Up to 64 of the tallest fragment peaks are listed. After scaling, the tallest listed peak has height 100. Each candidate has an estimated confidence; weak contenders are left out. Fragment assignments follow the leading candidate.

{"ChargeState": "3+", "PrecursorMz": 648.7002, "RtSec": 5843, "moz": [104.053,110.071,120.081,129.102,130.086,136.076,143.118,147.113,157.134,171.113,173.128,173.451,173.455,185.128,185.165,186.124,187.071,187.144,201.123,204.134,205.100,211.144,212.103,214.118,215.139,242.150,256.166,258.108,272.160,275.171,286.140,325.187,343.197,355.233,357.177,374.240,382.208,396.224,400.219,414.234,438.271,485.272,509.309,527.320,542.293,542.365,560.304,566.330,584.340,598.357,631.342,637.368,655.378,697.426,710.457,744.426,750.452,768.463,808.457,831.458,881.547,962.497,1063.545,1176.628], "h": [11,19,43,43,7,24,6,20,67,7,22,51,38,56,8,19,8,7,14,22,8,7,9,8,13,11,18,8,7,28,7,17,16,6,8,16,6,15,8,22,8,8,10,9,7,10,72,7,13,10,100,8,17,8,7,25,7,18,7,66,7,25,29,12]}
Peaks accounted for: 104.053 immonium M, 129.102 y1-H2O, 130.086 y1-NH3, 143.118 int. GI-CO, 147.113 y1, 157.134 a2, 171.113 int. GI, 173.128 int. SI-CO, 185.128 b2, 186.124 y2-H2O, 187.071 int. GE, 187.144 int. LT-CO, 201.123 int. SI, 204.134 y2, 215.139 int. LT, 242.150 int. IAG, 256.166 b3, 258.108 int. AGE, 272.160 int. LAS, 275.171 y3, 286.140 int. GEV, 325.187 b4-H2O, 343.197 b4, 355.233 int. IAGI, 357.177 int. AGEV, 374.240 y4, 396.224 b5-H2O, 414.234 b5, 485.272 y5-H2O, 509.309 b6-H2O, 527.320 b6, 542.293 y6-H2O, 560.304 y6, 598.357 b7, 631.342 y7, 637.368 b8-H2O, 655.378 b8, 744.426 y8, 750.452 b9-H2O, 768.463 b9, 831.458 y9, 881.547 b10, 962.497 y10, 1063.545 y11, 1176.628 y12
Likeliest peptide: ALASAIAGILTMSIAGEVAGK, probability 99%
PTMs: none
Elemental formula: C85H150N22O27S
Matched intensity: 76%
Cleavages seen: 18 of 20
Protein: Hydroxyethylthiazole kinase (thiM, A0AA86AMY8)
Position in protein: 214-234
Species: Sulfurospirillum multivorans
Measured neutral mass: 1943.079 Da
Residues whose order the peaks leave open: A1-L2, G16-E17

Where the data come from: Organisms in this study: Sulfurospirillum multivorans and Sulfurospirillum cavolei NBRC 109482. Experimental condition: material: cells; extract: crude extract, short SDS gel cleanup. For digestion, trypsin was used. Spectra were recorded on Orbitrap Fusion using HCD fragmentation.